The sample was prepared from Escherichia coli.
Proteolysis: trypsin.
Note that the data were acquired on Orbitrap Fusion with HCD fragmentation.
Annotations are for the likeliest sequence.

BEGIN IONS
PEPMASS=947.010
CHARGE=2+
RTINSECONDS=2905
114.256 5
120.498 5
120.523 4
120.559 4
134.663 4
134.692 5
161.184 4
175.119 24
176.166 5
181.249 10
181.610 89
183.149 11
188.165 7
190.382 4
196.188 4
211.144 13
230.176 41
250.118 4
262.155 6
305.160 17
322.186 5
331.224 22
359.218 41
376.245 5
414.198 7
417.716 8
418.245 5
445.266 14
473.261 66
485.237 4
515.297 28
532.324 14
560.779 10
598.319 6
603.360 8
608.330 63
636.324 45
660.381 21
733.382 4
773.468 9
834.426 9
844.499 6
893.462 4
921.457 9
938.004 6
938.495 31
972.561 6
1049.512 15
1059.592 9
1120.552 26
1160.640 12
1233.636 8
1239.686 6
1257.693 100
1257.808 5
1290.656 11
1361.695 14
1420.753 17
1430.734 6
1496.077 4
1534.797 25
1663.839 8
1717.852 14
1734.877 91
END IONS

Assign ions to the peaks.
m/z 175.12: y1 +R
m/z 322.19: y2 +F
m/z 532.32: y4 +PL
m/z 603.36: y5 +A
m/z 660.38: y6 +G
m/z 773.47: y7 +I
m/z 844.50: y8 +A
m/z 972.56: y9 +Q
m/z 1059.59: y10 +S
m/z 1160.64: y11 +T
m/z 1257.69: y12 +P
m/z 1420.75: y13 +Y
m/z 1534.80: y14 +N
m/z 359.22: b1 +[TMT6plex]-E
m/z 473.26: b2 +N
m/z 636.32: b3 +Y
m/z 733.38: b4 +P
m/z 834.43: b5 +T
m/z 921.46: b6 +S
m/z 1049.51: b7 +Q
m/z 1120.55: b8 +A
m/z 1233.64: b9 +I
m/z 1290.66: b10 +G
m/z 1361.70: b11 +A
m/z 305.16: y2-NH3
m/z 418.25: y3-NH3
m/z 515.30: y4-NH3
m/z 1239.69: y12-H2O
m/z 331.22: a1
m/z 445.27: a2
m/z 608.33: a3
m/z 893.46: a6
m/z 938.00: prec-H2O 2+
m/z 938.50: prec-NH3 2+
m/z 183.15: internal PL-CO
m/z 211.14: internal PL
m/z 414.20: internal PTSQ
m/z 485.24: internal PTSQA
m/z 598.32: internal PTSQAI

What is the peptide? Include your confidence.
[TMT6plex]-ENYPTSQAIGAPLFR
ID confidence: high, 99%

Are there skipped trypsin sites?
No.